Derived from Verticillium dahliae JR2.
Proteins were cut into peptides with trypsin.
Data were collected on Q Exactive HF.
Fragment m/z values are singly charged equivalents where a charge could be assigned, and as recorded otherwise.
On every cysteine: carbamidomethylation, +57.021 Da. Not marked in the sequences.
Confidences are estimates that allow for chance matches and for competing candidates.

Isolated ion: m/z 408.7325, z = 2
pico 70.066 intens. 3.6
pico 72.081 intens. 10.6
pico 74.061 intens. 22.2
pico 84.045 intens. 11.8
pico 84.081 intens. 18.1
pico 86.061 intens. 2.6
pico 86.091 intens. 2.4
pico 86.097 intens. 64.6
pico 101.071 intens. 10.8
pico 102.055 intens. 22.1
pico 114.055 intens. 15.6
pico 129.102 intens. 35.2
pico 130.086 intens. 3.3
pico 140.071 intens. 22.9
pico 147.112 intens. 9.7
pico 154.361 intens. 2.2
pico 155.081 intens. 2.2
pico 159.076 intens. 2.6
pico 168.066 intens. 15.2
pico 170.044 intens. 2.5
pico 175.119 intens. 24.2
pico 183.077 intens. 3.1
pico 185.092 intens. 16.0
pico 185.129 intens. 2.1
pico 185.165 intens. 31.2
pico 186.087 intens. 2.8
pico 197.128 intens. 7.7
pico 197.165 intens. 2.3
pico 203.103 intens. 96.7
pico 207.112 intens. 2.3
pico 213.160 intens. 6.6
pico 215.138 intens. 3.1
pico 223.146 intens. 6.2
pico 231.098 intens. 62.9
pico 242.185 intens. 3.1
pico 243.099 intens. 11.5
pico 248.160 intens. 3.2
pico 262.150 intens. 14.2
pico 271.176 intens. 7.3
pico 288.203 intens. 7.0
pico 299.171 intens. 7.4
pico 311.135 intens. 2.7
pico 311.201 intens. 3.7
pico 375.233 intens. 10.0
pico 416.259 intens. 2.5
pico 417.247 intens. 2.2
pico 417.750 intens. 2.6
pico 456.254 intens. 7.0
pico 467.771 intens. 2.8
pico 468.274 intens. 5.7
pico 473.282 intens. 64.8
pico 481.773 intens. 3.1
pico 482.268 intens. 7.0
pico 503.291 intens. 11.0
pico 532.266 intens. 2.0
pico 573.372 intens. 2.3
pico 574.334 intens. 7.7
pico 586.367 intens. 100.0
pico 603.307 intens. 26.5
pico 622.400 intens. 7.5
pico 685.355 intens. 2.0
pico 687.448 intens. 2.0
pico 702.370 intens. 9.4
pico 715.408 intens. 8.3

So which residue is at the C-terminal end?
Residue: arginine (R).

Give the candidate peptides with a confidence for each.
  TELGQLR [high]

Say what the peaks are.
ion	m/z
a1	74.06
imm E-H2O	84.05
imm L/I	86.10
imm Q	101.07
imm E	102.06
y1	175.12
internal-GQ	186.09
a2	203.10
b2	231.10
y2-NH3	271.18
y2	288.20
internal-LGQ	299.17
y3	416.26
y4-NH3	456.25
y4	473.28
y5	586.37
y6	715.41

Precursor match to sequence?
The computed m/z is 408.7323; the error is therefore +0.4 ppm.

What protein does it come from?
60S ribosomal protein L35 (BJF96_g4835, A0AA45AMT9), residues 28 to 34; the same sequence is also encoded elsewhere (other genes: 1).